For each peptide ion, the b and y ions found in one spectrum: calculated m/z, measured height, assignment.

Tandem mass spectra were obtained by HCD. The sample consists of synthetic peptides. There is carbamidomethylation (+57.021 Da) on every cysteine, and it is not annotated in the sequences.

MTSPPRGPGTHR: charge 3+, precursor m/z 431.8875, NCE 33
175.119	300 y1
233.095	80 b2
312.178	40 y2
439.241	260 y8 2+
470.247	50 y4
487.768	460 y9 2+
531.284	1000 y10 2+
567.300	50 y5
581.807	890 y11 2+
624.321	40 y6

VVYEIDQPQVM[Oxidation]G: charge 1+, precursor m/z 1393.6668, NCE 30
199.144	40 b2
223.075	40 y2
322.143	230 y3
362.207	80 b3
450.202	40 y4
491.250	200 b4
547.254	1000 y5
604.334	90 b5
675.313	20 y6
719.361	50 b6
847.420	80 b7
944.472	30 b8

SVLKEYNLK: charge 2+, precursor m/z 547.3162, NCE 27
147.113	200 y1
187.108	490 b2
260.197	80 y2
300.192	120 b3
374.240	40 y3
397.724	150 y6 2+
454.266	1000 y7 2+
503.800	90 y8 2+
537.303	160 y4
557.329	90 b5
666.346	560 y5
720.393	40 b6
794.441	640 y6
834.436	150 b7
907.525	670 y7
947.520	140 b8

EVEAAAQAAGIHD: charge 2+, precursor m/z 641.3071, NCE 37
229.118	240 b2
271.104	1000 y2
358.161	120 b3
384.188	120 y3
441.209	190 y4
512.246	220 y5
583.283	230 y6
711.342	90 y7
782.379	220 y8
853.416	180 y9
924.453	120 y10

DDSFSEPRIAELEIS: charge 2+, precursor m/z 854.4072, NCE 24
106.050	40 y1
219.134	360 y2
231.061	40 b2
318.093	100 b3
348.177	80 y3
461.261	30 y4
465.162	60 b4
552.194	50 b5
559.759	10 b10 2+
590.303	20 y5
624.281	160 b11 2+
680.823	360 b12 2+
681.236	70 b6
745.344	1000 b13 2+
801.886	240 b14 2+
934.390	20 b8
1027.578	220 y9
1047.474	50 b9
1118.511	90 b10
1156.621	40 y10
1243.653	70 y11
1247.554	120 b11
1360.638	90 b12
1489.681	140 b13

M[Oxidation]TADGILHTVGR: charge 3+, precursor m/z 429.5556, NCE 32
175.119	160 y1
232.140	140 y2
249.090	140 b2
285.161	540 y5 2+
320.127	20 b3
331.209	240 y3
341.703	400 y6 2+
398.245	60 y7 2+
426.756	500 y8 2+
432.257	1000 y4
435.154	20 b4
484.270	510 y9 2+
519.788	340 y10 2+
569.315	980 y5
570.312	270 y11 2+
682.399	670 y6
795.484	30 y7
852.505	100 y8
967.532	70 y9

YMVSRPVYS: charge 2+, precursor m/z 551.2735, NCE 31
106.050	40 y1
269.113	60 y2
295.111	200 b2
394.180	10 b3
417.221	20 b7 2+
465.234	40 y4
621.336	40 y5
637.313	50 b5
708.367	380 y6
807.436	1000 y7
833.434	170 b7
938.476	240 y8
996.497	40 b8

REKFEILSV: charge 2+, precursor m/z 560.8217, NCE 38
118.086	161 y1
205.118	517 y2
281.161	34 b4 2+
286.151	80 b2
318.202	23 y3
345.682	138 b5 2+
402.224	230 b6 2+
414.246	92 b3
458.766	23 b7 2+
502.282	23 b8 2+
561.314	115 b4
690.357	1000 b5
803.441	563 b6
916.525	138 b7
1003.557	23 b8